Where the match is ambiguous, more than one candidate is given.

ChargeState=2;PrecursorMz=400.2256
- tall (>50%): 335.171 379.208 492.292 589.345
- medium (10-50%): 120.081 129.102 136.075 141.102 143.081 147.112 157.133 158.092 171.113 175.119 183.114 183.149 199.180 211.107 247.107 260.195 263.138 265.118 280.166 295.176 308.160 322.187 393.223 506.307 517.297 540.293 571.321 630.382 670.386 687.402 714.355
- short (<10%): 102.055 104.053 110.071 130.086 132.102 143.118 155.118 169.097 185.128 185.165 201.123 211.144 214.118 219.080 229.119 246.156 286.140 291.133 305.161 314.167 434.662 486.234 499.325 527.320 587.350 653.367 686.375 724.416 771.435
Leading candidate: [+42.0106]-PAPLGFR (0.99)
Formula: C38H58N10O9 | Calculated monoisotopic mass: 798.4388 Da | Precursor error: -2.7 ppm | Bond coverage: 5 of 6 | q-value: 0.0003 | Protein: Transmembrane protein (Rleg2_3172, A0ABF7QR91) | Observed mass: 798.437 Da | Order not shown by the fragments: P1-A2
Explained peaks: 120.08 is immonium F | 158.09 is y1-NH3 | 175.12 is y1 | 183.11 is a2 | 211.11 is b2 | 280.17 is a3 | 295.18 is y5^2 | 305.16 is y2-NH3 | 308.16 is b3 | 322.19 is y2 | 379.21 is y3 | 492.29 is y4 | 589.35 is y5

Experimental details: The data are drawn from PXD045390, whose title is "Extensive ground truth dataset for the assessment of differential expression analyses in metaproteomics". The protease here was trypsin. How were the spectra acquired? On Orbitrap Exploris 480, using HCD.